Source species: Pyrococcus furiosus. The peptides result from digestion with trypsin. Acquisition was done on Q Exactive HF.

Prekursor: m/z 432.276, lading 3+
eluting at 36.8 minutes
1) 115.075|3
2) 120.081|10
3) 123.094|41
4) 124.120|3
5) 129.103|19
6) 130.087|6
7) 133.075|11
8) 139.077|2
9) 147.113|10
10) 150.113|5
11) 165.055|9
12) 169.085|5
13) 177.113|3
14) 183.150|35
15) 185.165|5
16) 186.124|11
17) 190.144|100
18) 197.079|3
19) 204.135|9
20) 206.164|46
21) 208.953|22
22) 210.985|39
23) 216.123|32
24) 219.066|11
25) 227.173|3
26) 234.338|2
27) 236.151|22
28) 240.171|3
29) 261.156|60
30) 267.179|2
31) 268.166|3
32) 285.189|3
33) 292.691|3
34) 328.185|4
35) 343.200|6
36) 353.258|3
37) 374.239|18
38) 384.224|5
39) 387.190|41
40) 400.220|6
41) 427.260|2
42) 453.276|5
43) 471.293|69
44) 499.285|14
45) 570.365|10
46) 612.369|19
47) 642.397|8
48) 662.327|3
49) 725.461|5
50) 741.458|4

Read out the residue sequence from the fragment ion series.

Neutral precursor mass: 1293.806 Da, from m/z 432.276 at charge 3+.

y series, reading in from the C-terminus, initial value water plus a proton (19.018):
y1 147.113: +128.095 = K
y2 204.135: +57.022 = G
y3 261.156: +57.021 = G
y4 374.239: +113.083 = L/I
y5 471.293: +97.054 = P
y6 570.365: +99.072 = V
How far from the last y ion to MH+? 724.45 = a gap that this step does not resolve

b fragments, read from the N-terminus, starting with one proton (1.007):
b2 186.124: +185.117 = possibly G + K
b4 400.220: +214.096 = possibly D + V
b5 499.285: +99.065 = V
b6 612.369: +113.084 = L/I
b7 725.461: +113.092 = L/I

These steps get as far as <185.117><214.096>VLLVPLGGK, leaving the gaps open. Mass does not tell L from I, so L stands for either.

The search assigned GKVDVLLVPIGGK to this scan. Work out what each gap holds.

Gap 185.117 -> GK (185.116)
Gap 214.096 -> VD (214.095)
The peptide's calculated mass is 1293.802 Da.

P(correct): 99%
Assigned peaks:
| m/z | ion |
|---|---|
| 471.293 | y5 |
| 261.156 | y3 |
| 236.151 | y5++ |
| 612.369 | b6 |
| 129.103 | y1-H2O |
| 374.239 | y4 |
| 499.285 | b5 |
| 186.124 | b2 |
| 147.113 | y1 |
| 570.365 | y6 |
| 204.135 | y2 |
| 130.087 | y1-NH3 |
| 343.200 | internal KVD |
| 400.220 | b4 |
| 725.461 | b7 |
| 328.185 | internal DVL |
| 268.166 | b3-NH3 |
| 267.179 | b3-H2O |